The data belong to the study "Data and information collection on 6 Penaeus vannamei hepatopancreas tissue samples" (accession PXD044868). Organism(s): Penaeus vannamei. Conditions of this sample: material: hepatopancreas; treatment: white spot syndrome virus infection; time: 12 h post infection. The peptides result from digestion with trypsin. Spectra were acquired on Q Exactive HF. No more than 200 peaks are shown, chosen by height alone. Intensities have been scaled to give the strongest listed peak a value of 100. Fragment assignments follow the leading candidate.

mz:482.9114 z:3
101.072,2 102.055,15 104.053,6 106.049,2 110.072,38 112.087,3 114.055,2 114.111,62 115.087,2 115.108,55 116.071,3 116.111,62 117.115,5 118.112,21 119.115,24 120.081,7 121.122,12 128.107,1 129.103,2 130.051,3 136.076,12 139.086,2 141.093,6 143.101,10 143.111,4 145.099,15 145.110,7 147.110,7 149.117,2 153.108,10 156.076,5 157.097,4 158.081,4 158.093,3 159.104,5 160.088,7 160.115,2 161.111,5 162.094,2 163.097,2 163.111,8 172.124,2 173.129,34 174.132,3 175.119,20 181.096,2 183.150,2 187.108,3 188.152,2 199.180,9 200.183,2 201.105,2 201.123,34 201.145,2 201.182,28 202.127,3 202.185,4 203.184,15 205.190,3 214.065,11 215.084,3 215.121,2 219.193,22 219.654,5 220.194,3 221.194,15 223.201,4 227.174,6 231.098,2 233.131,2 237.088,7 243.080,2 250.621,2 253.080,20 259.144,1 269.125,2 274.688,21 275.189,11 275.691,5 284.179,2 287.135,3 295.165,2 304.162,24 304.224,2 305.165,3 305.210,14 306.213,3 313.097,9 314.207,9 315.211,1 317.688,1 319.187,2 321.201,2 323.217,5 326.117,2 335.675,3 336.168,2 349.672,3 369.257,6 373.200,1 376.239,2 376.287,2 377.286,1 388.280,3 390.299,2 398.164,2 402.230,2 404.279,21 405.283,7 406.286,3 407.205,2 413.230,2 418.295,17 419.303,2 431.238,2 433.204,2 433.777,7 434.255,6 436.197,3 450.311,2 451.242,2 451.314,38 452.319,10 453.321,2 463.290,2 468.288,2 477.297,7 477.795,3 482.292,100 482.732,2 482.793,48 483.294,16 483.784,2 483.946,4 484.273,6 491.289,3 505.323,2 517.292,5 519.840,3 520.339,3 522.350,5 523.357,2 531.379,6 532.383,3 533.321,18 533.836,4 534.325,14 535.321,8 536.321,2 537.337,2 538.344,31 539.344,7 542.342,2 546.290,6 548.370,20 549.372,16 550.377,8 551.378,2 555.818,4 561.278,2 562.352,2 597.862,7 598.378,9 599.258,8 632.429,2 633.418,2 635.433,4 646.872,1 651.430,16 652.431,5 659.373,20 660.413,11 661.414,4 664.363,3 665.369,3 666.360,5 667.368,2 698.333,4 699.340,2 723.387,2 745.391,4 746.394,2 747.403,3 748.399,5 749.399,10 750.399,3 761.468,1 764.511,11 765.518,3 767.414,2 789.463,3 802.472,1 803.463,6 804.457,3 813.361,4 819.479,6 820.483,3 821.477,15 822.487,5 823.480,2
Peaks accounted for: 175.119 (y1 +R), 436.197 (y3 +C(cam)T), 599.258 (y4 +Y), 698.333 (y5 +V), 349.672 (y5++), 813.361 (y6 +D), 434.255 (b1 +(itraq8)-E), 749.399 (b4 +TVD), 158.093 (y1-NH3), 259.144 (y2-NH3), 517.292 (b2-H2O), 102.055 (E immonium), 112.087 (R-NH3 immonium), 136.076 (Y immonium), 114.111 (reporter), 115.108 (reporter), 116.111 (reporter), 117.115 (reporter), 118.112 (reporter), 119.115 (reporter), 121.122 (reporter), 699.340 (y5 13C), 750.399 (b4 13C)
Assignment: (itraq8)-ETVDVYC(cam)TR
Assignment confidence: fairly high
Modifications: an iTRAQ 8-plex tag on the N-terminus and carbamidomethylation on C7
Formula: C54[13C]7H99N16[15N]O21S
Share of listed intensity explained: 22%
Protein match: Probable 26S proteasome non-ATPase regulatory subunit 3 (C7M84_020922, A0A423SAR1)
Organism: Penaeus vannamei
Measured neutral mass: 1445.712 Da
Order not shown by the fragments: T2-V3, C7-T8